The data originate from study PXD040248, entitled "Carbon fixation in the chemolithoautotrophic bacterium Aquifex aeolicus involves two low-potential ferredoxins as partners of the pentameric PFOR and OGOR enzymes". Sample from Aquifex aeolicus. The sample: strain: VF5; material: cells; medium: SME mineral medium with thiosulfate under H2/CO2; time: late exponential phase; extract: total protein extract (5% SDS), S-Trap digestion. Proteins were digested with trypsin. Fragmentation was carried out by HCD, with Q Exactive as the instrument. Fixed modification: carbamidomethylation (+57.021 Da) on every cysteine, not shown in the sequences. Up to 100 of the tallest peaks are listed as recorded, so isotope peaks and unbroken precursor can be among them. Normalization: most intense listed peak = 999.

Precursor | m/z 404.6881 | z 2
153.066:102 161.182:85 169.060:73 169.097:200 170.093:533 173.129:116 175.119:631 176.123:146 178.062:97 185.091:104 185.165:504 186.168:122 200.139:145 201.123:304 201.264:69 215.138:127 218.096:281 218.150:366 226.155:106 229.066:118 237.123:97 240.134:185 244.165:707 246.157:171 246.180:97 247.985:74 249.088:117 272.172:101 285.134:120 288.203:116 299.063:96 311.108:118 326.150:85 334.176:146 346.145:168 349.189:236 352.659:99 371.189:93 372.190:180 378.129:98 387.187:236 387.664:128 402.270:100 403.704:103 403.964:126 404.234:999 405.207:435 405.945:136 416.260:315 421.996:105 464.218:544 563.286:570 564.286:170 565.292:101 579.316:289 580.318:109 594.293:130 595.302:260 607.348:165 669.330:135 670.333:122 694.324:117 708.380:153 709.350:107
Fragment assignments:
y5+: 563.29
y4+: 464.22
y2+: 218.15
y2-NH3+: 201.12
a2+: 218.10
y3+: 349.19
y5+ isotope: 564.29
internal-MVD: 346.15
y2-H2O+: 200.14
b2-NH3+: 229.07
y6+: 694.32
y5+ 2nd isotope: 565.29
Putative IDs:
1. NMVDMAK - 0.99
Intensity explained: 24%
Cleavages seen: 5 of 6
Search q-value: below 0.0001
Protein match: 5-methyltetrahydropteroyltriglutamate--homocysteine methyltransferase (metE, O67606)
Organism: Aquifex aeolicus
Neutral mass: 807.362 Da
Residues whose order the peaks leave open: A6-K7